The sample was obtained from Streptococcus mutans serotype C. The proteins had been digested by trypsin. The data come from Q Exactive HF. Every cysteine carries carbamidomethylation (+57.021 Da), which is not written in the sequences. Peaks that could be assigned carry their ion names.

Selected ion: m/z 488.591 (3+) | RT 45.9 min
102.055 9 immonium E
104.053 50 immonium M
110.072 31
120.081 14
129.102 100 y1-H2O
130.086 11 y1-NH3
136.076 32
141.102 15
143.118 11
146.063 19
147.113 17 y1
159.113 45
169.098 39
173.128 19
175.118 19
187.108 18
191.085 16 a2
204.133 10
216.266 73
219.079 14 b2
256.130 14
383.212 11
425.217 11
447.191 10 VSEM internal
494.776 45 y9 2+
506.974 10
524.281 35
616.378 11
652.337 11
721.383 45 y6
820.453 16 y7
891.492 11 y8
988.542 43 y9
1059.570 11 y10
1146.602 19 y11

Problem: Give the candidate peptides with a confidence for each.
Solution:
#1 MSVSAPAVSEMVKK (0.99)

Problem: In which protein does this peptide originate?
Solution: Manganese transport regulator (IGS65_008620, A0AAX1K1T3), residues 31 to 44 (not unique: other genes encoding it, 1).

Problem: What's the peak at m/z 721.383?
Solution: Assignment for m/z 721.383: y6, i.e. the last 6 residues (SEMVKK), charge 1+.

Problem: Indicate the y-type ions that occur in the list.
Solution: y1, y6, y7, y8, y9, y10 and y11.

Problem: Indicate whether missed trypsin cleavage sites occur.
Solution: Missed sites: 1, after K13.